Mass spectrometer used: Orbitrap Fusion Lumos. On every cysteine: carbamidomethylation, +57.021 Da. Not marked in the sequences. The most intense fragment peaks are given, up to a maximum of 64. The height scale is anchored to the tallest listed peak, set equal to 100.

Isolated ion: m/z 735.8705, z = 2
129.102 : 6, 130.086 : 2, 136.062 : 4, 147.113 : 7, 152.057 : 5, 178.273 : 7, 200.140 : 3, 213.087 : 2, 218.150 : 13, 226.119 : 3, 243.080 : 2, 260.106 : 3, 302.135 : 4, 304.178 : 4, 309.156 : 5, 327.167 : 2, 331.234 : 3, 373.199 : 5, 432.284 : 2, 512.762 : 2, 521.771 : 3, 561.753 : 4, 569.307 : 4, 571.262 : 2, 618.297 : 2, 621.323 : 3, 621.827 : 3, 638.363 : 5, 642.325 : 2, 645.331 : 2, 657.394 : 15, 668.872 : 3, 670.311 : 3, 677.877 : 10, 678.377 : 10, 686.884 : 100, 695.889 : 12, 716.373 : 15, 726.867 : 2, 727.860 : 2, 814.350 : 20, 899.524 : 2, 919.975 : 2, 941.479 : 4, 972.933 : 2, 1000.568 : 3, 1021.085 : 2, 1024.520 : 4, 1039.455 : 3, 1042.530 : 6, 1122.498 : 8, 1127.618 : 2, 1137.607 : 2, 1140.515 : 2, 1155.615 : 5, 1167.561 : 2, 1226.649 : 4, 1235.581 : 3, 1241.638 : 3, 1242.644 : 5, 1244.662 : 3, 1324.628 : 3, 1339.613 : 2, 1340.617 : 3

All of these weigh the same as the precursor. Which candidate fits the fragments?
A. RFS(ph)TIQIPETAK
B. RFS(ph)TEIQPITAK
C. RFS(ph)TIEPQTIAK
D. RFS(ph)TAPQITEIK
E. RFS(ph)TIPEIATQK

Candidate C, RFS(ph)TIEPQTIAK. Matched fragment ions of the b and y series: 7 for A, 11 for B, 13 for C, 6 for D and 8 for E.

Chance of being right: 95%
Identified fragments: y1-H2O+ = 129.10, y1-NH3+ = 130.09, y1+ = 147.11, y2-H2O+ = 200.14, y2+ = 218.15, internal PQ = 226.12, b2+ = 304.18, internal PQT-H2O = 309.16, internal PQT = 327.17, y3+ = 331.23, b3-H3PO4+ = 373.20, y4+ = 432.28, b9-H3PO4++ = 521.77, b9-H2O++ = 561.75, b10-H2O++ = 618.30, y6+ = 657.39, precursor-H3PO4++ = 686.88, b6-H3PO4+ = 716.37, precursor-H2O++ = 726.87, b6+ = 814.35, y8+ = 899.52, b8-H3PO4+ = 941.48, y9+ = 1000.57, b8+ = 1039.46, b9-H3PO4+ = 1042.53, b9-H2O+ = 1122.50, b9+ = 1140.52, b10-H3PO4+ = 1155.62, y10+ = 1167.56, b11-H3PO4+ = 1226.65, b10-H2O+ = 1235.58, b11+ = 1324.63